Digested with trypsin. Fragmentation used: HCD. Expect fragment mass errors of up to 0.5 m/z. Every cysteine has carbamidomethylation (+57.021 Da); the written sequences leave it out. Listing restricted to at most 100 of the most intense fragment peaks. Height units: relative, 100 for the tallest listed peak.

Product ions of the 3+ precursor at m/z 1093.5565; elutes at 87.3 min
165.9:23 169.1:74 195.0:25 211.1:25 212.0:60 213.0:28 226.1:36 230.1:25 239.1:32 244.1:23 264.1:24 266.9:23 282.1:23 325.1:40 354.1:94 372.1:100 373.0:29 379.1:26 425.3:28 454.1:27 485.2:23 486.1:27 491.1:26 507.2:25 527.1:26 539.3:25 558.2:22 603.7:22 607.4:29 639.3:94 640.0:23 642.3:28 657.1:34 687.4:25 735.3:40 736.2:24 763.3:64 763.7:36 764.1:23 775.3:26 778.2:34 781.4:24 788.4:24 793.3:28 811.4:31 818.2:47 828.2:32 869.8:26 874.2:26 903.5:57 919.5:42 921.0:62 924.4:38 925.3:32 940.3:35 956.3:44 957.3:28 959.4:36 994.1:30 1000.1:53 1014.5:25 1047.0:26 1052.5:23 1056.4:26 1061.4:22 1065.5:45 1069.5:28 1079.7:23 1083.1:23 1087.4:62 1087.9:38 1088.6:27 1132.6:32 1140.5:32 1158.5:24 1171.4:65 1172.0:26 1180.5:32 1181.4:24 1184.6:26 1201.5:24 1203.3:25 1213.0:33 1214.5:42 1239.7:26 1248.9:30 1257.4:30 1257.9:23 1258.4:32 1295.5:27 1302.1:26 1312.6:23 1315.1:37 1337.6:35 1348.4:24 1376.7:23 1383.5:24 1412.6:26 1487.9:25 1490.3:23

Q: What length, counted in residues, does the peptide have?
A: Residue count: 30.

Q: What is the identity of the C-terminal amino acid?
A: Aspartate [D].

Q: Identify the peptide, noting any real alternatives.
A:
- APLPNLEALHQVEIELSEHALTTDTAIHTD (near certain)

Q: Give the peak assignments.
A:
y(3) 372.1
y(4) 485.2
y(10) 1087.4
y(11) 1158.5
y(12) 1295.5
y(21) 2+ 1180.5
y(24) 2+ 1337.6
y(27) 3+ 1000.1
b(2) 169.1
b(3) 282.1
b(4) 379.1
b(7) 735.3
b(9) 919.5
b(11) 1184.6
b(12) 2+ 642.3
b(13) 1412.6
b(15) 2+ 828.2
y(27)-H2O 2+ 1490.3
b(3)-H2O 264.1
b(8)-H2O 788.4
y(3) isotope 373.0
b(7) isotope 736.2

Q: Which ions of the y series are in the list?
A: y3, y4, y10, y11, y12, y21, y24 and y27.

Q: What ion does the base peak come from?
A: m/z 372.1 = y(3); the last 3 residues (HTD), charge 1+.

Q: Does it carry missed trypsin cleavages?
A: It has none.

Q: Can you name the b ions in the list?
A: b2, b3, b4, b7, b9, b11, b12, b13 and b15.